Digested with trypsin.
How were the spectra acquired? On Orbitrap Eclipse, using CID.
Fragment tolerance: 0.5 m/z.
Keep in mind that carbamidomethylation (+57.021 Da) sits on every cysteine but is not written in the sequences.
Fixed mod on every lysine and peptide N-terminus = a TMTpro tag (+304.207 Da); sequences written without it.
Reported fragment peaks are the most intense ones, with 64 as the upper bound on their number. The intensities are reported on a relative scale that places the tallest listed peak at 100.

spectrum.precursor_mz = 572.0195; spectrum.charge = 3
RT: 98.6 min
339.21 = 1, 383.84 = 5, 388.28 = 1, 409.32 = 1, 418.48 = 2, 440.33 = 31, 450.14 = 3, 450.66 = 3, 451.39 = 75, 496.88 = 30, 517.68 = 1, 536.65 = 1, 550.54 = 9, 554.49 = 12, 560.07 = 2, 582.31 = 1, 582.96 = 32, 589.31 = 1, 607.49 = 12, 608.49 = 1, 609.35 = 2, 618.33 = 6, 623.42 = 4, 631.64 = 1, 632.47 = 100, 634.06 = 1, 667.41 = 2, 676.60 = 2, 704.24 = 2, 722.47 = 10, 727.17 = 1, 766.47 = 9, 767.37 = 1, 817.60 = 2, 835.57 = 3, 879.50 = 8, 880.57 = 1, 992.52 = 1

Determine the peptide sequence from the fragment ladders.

The precursor's neutral mass is 1713.037 Da, given m/z 572.0195 and charge 3+.

y ions: C-terminus first, starting mass water plus a proton (19.018):
y1 451.39: +432.37 = K(+304.21)
y2 550.54: +99.15 = V
y3 607.49: +56.95 = G
y4 722.47: +114.98 = D
y5 835.57: +113.10 = L/I
Beyond the last y ion, up to the whole peptide (MH+): 878.47 = a gap, left open

b series (read from the N-terminus; start 1.007, a proton):
b(n) 667.41: +666.40 = a gap, left open
b(n) 766.47: +99.06 = V
b(n) 879.50: +113.03 = L/I

These steps get as far as <gap 666.40>VLLDGVK, leaving the gaps open. L is written for L/I.

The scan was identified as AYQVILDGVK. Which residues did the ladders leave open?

(+304.21)-AYQ weighs 666.366, for the gap of 666.40.
Its calculated mass is 1713.032 Da, and the precursor gives 1713.037.

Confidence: almost certain
Peak identities: b9++ at 632.47 | y1 at 451.39 | b8++ at 582.96 | b5++ at 440.33 | b6++ at 496.88 | b7++ at 554.49 | y3 at 607.49 | y4 at 722.47 | y2 at 550.54 | b4 at 766.47 | b5 at 879.50 | b4++ at 383.84 | b9-H2O++ at 623.42 | y5 at 835.57 | y5++ at 418.48 | b3 at 667.41 | b4 isotope at 767.37 | y3 isotope at 608.49 | b5 isotope at 880.57